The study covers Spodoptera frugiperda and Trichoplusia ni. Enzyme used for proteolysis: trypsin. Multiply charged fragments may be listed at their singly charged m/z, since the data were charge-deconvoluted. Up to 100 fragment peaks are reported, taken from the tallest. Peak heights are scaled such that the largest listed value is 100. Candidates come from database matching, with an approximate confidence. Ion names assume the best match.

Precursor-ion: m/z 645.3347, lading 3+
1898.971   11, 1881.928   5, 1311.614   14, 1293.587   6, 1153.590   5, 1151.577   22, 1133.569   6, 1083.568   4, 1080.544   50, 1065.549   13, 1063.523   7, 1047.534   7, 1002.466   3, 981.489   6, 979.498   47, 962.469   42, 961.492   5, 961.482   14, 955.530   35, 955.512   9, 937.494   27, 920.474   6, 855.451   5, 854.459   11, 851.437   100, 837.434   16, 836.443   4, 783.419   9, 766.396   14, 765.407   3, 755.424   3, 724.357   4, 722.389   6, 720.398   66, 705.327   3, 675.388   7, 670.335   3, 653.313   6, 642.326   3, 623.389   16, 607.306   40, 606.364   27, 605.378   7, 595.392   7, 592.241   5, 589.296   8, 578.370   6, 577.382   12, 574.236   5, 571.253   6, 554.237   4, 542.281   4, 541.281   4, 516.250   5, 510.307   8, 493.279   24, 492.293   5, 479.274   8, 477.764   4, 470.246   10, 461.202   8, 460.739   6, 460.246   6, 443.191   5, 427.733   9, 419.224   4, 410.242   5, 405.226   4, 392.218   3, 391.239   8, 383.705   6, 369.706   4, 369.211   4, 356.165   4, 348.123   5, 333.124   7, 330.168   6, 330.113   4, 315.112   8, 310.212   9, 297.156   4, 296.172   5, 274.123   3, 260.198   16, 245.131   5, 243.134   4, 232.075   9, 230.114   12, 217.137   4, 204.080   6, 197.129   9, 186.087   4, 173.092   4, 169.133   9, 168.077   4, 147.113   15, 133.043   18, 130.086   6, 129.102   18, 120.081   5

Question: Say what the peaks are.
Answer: 147.113 = y1 | 260.198 = y2 | 391.239 = y3 | 607.306 = y5 | 720.398 = y6 | 851.437 = y7 | 979.498 = y8 | 1080.544 = y9 | 1151.577 = y10 | 1311.614 = y11 | 186.087 = b2 | 510.307 = b5 | 623.389 = b6 | 783.419 = b7 | 392.218 = b7++ | 854.459 = b8 | 427.733 = b8++ | 955.512 = b9 | 1083.568 = b10 | 542.281 = b10++ | 129.102 = y1-H2O | 130.086 = y1-NH3 | 589.296 = y5-H2O | 961.482 = y8-H2O | 962.469 = y8-NH3 | 1063.523 = y9-NH3 | 1133.569 = y10-H2O | 168.077 = b2-H2O | 296.172 = b3-H2O | 297.156 = b3-NH3 | 492.293 = b5-H2O | 493.279 = b5-NH3 | 605.378 = b6-H2O | 606.364 = b6-NH3 | 765.407 = b7-H2O | 766.396 = b7-NH3 | 383.705 = b7-NH3++ | 836.443 = b8-H2O | 837.434 = b8-NH3 | 419.224 = b8-NH3++ | 937.494 = b9-H2O | 1065.549 = b10-H2O | 595.392 = a6 | 755.424 = a7 | 169.133 = int(PV-CO) | 173.092 = int(AT) | 197.129 = int(PV) | 204.080 = int(C(cam)A-CO) | 217.137 = int(ML-CO) | 230.114 = int(TQ) | 232.075 = int(C(cam)A) | 243.134 = int(LE) | 245.131 = int(ML) | 274.123 = int(IC(cam)) | 310.212 = int(PVI) | 315.112 = int(C(cam)AT-H2O) | 330.113 = int(ESM-H2O) | 330.168 = int(LES) | 333.124 = int(C(cam)AT) | 348.123 = int(ESM) | 470.246 = int(PVIC(cam)) | 541.281 = int(PVIC(cam)A) | 642.326 = int(PVIC(cam)AT) | 133.043 = C(cam) immonium

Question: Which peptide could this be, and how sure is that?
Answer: QGKPVIC(cam)ATQMLESMIK, 99%

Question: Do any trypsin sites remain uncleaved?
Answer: The peptide contains none.